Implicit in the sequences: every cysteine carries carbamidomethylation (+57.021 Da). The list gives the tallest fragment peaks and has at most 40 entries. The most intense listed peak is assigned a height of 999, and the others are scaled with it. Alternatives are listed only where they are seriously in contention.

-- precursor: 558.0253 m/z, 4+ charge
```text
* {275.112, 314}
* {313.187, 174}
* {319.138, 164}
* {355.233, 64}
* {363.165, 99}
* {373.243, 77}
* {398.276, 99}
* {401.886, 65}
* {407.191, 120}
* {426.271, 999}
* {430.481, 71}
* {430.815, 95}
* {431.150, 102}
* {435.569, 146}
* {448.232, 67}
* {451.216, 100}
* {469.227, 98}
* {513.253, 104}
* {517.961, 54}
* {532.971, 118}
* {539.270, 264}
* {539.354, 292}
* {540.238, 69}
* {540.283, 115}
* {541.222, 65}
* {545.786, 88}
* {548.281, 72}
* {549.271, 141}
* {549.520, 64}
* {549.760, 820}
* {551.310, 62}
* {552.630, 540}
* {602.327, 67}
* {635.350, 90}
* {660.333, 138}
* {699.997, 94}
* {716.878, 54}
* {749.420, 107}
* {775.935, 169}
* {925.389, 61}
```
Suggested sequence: KIHLGDTPNNLTDDDYREL (toss-up)
Neutral mass: 2228.072 Da
Identified fragments: {"b11+++": 401.886, "b12+++": 435.569, "b10++": 545.786, "b11++": 602.327, "b18+++": 699.997, "y7": 925.389}

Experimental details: Species of origin: Chlamydomonas reinhardtii. The sample: run type: fraction series; strain: UTEX 90; material: whole-cell native extract; treatment: DSSO crosslinking (0.5 mM, 1 hour); extract: size exclusion chromatography fraction of native extract; fraction: SEC fraction 15. Protein digestion was performed with chymotrypsin. Recorded with CID fragmentation (instrument: Orbitrap Fusion Lumos).